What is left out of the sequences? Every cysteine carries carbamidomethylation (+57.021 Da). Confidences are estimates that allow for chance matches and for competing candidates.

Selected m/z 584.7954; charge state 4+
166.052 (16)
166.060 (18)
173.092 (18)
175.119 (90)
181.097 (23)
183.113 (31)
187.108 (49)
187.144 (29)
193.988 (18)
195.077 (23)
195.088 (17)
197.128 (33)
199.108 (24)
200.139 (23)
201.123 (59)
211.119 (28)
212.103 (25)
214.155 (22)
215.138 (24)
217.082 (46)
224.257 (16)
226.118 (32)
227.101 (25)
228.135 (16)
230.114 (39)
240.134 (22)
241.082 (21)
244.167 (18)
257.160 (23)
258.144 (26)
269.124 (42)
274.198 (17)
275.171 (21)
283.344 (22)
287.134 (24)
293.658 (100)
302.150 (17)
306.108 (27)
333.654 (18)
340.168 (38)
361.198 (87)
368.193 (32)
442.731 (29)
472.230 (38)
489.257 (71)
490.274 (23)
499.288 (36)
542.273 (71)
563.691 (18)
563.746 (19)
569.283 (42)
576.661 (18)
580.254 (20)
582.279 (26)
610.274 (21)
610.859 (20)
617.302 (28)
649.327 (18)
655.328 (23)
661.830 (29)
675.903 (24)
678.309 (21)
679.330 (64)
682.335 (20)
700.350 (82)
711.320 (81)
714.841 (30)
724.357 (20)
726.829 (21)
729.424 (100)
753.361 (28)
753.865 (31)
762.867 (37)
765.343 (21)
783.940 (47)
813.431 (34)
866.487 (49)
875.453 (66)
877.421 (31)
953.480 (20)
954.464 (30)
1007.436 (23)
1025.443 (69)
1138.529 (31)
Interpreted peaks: {"175.119": "y1 +R", "361.198": "y2 +W", "489.257": "y3 +Q", "293.658": "y4(2+) +P", "700.350": "y5 +N", "813.431": "y6 +L", "258.144": "b3 +VGT", "499.288": "b5 +QI", "661.830": "b12(2+)", "472.230": "y3-17", "569.283": "y4-17", "240.134": "b3-18", "368.193": "b4-18", "953.480": "b9-18", "954.464": "b9-17", "753.361": "b14-18(2+)", "269.124": "int GTQ-18", "287.134": "int GTQ", "753.865": "b14-18(2+) isotope"}
Candidate peptides:
  VGTQIFTSHHVDSNLNPQWR, high, 90%
Monoisotopic mass: 2335.1458 Da | Explained intensity: 31% | Bonds covered: 9 of 19 | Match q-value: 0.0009 | Observed mass: 2335.152 Da

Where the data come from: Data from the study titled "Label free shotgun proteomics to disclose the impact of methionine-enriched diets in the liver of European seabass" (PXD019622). Species sampled: Dicentrarchus labrax. Experimental condition: material: liver; time: 85 days of feeding. The digestion used trypsin. Acquired on Q Exactive.